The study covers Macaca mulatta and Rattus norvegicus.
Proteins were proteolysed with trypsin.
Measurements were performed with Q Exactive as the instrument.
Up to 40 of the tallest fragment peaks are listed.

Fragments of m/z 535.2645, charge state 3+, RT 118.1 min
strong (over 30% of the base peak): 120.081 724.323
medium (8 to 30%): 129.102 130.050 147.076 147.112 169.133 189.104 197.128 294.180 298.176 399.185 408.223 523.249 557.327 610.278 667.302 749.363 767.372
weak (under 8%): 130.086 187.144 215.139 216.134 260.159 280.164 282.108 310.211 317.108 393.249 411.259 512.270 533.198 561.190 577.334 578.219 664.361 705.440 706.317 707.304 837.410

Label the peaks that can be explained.
120.081: immonium F | 129.102: y1-H2O | 130.086: y1-NH3 | 147.112: y1 | 187.144: internal-LT-CO | 197.128: internal-LT-H2O | 215.139: internal-LT | 216.134: b2 | 280.164: b5-H2O 2+ | 294.180: y2 | 317.108: internal-SDN | 408.223: y3 | 523.249: y4 | 577.334: b5 | 610.278: y5 | 664.361: b6 | 667.302: y6 | 706.317: y7-H2O | 724.323: y7 | 749.363: b7-H2O | 767.372: b7 | 837.410: y8

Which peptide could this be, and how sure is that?
SKLTFSCLGGSDNFK
Conf.: 99%

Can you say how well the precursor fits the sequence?
The calculated value is m/z 535.2643, and the resulting error is +0.3 ppm.